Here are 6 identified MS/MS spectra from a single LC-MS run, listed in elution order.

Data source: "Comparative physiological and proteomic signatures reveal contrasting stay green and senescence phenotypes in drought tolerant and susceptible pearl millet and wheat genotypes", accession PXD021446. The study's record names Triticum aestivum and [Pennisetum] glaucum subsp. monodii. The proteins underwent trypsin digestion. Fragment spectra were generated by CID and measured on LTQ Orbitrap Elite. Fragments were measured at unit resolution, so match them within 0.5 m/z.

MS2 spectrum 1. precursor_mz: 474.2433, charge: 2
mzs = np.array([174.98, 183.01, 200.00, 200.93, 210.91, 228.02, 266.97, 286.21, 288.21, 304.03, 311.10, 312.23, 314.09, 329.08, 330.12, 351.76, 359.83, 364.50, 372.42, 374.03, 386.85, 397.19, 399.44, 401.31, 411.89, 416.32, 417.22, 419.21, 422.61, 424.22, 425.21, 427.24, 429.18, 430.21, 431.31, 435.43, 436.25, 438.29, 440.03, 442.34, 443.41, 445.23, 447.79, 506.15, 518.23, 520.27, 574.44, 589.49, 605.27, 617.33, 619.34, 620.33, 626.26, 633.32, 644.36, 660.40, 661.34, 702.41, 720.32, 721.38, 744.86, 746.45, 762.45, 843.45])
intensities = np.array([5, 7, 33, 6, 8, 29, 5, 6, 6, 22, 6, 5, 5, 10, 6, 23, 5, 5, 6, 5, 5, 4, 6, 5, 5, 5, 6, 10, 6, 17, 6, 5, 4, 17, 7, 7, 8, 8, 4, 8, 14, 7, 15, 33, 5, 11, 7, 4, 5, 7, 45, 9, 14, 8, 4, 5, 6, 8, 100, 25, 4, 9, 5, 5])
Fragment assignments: 174.98 is y1, 200.00 is a3, 228.02 is b3, 304.03 is y2, 311.10 is b4-H2O, 329.08 is b4, 351.76 is y6-H2O(2+), 419.21 is y3, 424.22 is b5-H2O, 425.21 is b5-H2O M+1, 442.34 is b5, 506.15 is y4, 619.34 is y5, 620.33 is y5 M+1, 626.26 is b7-H2O, 644.36 is b7, 720.32 is y6, 721.38 is y6 M+1
Peptide candidates:
1. GGLTLSDER: 0.99

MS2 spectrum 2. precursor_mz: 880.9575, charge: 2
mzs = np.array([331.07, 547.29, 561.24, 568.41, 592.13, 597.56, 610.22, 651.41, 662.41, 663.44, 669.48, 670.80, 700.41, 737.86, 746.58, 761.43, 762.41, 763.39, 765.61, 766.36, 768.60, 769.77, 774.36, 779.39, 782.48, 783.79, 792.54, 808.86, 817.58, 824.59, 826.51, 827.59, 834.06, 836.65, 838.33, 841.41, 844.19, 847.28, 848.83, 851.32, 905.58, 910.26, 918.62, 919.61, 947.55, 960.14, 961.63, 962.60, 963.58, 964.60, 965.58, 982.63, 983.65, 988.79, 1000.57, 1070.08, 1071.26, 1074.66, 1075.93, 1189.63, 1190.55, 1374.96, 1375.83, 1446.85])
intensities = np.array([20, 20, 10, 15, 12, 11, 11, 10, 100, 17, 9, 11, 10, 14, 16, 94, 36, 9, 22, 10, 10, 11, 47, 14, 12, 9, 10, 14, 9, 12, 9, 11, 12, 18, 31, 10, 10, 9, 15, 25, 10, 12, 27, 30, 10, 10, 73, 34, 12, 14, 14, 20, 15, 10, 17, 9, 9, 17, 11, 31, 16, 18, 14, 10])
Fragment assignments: 547.29 is y5, 662.41 is y6, 663.44 is y6 M+1, 761.43 is y7, 762.41 is y7 M+1, 774.36 is y15(2+), 782.48 is b8-H2O, 961.63 is y9, 962.60 is y9 M+1, 982.63 is b10-H2O, 983.65 is b10-H2O M+1, 1000.57 is b10, 1074.66 is y10, 1189.63 is y11, 1190.55 is y11 M+1
Peptide candidates:
1. TLTAGQDLTVVDTDVGR: 0.99

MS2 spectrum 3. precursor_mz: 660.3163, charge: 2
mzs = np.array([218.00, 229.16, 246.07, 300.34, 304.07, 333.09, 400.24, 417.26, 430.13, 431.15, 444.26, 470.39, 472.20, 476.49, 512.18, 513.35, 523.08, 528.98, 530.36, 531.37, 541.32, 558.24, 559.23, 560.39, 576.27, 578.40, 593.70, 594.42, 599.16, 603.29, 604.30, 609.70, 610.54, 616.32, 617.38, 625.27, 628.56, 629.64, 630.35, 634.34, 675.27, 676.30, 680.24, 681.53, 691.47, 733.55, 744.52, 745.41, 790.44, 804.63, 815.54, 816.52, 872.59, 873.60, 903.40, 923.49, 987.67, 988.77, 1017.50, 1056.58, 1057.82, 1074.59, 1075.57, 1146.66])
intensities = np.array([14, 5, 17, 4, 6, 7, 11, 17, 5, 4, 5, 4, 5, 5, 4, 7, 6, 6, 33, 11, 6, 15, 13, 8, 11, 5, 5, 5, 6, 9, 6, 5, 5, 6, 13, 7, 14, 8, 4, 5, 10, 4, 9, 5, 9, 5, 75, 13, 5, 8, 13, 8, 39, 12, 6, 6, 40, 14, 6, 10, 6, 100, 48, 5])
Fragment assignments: 218.00 is a2, 229.16 is b2-NH3, 246.07 is b2, 304.07 is y2, 333.09 is b3, 400.24 is y3-NH3, 417.26 is y3, 430.13 is b4-H2O, 513.35 is y4-NH3, 530.36 is y4, 531.37 is y4 M+1, 558.24 is b6-H2O, 576.27 is b6, 603.29 is y11(2+), 675.27 is b7, 676.30 is b7 M+1, 744.52 is y6, 745.41 is y6 M+1, 790.44 is b8, 815.54 is y7, 816.52 is y7 M+1, 872.59 is y8, 873.60 is y8 M+1, 903.40 is b9, 987.67 is y9, 988.77 is y9 M+1, 1056.58 is y10-H2O, 1074.59 is y10, 1075.57 is y10 M+1
Peptide candidates:
1. NMSDGAVDLLER: 0.99

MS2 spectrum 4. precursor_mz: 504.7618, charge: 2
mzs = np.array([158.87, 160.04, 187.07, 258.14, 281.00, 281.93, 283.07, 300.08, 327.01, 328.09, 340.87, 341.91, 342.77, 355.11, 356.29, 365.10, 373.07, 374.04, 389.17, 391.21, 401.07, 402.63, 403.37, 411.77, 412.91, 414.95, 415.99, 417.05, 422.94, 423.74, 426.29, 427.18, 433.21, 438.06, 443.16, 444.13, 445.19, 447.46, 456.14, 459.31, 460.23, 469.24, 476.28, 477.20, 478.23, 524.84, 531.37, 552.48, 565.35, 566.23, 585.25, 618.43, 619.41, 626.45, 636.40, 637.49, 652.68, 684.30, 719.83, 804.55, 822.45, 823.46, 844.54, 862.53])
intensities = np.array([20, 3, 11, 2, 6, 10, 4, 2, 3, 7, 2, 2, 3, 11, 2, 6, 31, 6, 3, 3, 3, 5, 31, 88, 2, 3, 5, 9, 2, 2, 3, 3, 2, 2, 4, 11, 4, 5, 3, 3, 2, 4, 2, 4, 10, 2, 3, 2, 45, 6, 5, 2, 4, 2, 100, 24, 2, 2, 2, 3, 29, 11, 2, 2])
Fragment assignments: 187.07 is b2, 355.11 is b3-H2O, 356.29 is b3-H2O M+1, 365.10 is y3, 373.07 is b3, 374.04 is b3 M+1, 411.77 is y7(2+), 444.13 is b4, 445.19 is b4 M+1, 478.23 is y4, 565.35 is y5, 566.23 is y5 M+1, 618.43 is y6-H2O, 619.41 is y6-NH3, 636.40 is y6, 637.49 is y6 M+1, 822.45 is y7, 823.46 is y7 M+1
Peptide candidates:
1. DAWASIFAK: 0.99

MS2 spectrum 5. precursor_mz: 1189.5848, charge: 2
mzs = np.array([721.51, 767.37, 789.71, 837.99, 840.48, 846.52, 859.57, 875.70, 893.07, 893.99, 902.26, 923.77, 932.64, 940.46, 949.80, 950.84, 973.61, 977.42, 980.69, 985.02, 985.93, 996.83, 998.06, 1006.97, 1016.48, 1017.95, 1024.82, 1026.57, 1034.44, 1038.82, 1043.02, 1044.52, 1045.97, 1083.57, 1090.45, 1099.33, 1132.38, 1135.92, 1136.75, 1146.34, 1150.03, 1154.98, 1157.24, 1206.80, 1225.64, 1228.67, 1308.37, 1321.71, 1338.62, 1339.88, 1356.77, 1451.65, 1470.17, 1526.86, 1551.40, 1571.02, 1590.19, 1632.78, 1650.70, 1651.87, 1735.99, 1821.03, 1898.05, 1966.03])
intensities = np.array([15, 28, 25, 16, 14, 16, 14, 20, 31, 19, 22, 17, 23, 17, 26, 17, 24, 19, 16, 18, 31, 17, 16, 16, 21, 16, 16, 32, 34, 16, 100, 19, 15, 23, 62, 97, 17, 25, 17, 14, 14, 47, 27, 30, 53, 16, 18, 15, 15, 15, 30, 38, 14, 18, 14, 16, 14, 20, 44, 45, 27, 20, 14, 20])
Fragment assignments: 767.37 is b9-H2O, 859.57 is y7, 949.80 is b20(2+), 1083.57 is y9, 1099.33 is b23(2+), 1206.80 is b14-H2O, 1225.64 is y11, 1321.71 is y12-NH3, 1338.62 is y12, 1451.65 is y13, 1632.78 is y16-H2O, 1650.70 is y16, 1651.87 is y16 M+1, 1821.03 is y18, 1898.05 is b20
Peptide candidates:
1. LANDGSGIGAALLAASHSQYADIY: 0.99

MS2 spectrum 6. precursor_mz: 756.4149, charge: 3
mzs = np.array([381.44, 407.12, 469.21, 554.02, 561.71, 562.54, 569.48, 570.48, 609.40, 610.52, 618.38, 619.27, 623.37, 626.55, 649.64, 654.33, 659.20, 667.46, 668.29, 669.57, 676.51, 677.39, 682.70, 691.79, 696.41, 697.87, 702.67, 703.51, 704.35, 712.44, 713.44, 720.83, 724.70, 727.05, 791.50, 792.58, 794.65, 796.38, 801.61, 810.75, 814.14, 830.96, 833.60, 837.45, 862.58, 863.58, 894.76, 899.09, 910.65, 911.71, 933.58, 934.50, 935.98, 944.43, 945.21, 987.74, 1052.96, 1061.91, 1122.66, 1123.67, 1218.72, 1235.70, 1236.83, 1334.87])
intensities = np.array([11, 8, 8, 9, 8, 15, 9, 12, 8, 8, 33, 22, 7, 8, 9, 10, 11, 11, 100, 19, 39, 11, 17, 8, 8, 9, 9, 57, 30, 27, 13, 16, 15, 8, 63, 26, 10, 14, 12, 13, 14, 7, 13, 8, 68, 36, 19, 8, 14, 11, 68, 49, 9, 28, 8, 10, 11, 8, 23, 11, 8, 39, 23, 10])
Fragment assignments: 569.48 is b6, 609.40 is b12-H2O(2+), 618.38 is b12(2+), 668.29 is b13(2+), 676.51 is y6, 677.39 is y6 M+1, 703.51 is b14(2+), 791.50 is y7, 792.58 is y7 M+1, 862.58 is y8, 863.58 is y8 M+1, 894.76 is b18(2+), 910.65 is b9, 933.58 is y9, 934.50 is y9 M+1, 944.43 is b19(2+), 987.74 is b20(2+), 1122.66 is b11, 1123.67 is b11 M+1, 1218.72 is b12-NH3, 1235.70 is b12, 1236.83 is b12 M+1, 1334.87 is b13
Peptide candidates:
1. AIGVDLLNNPDLVAADPVVSFK: 0.99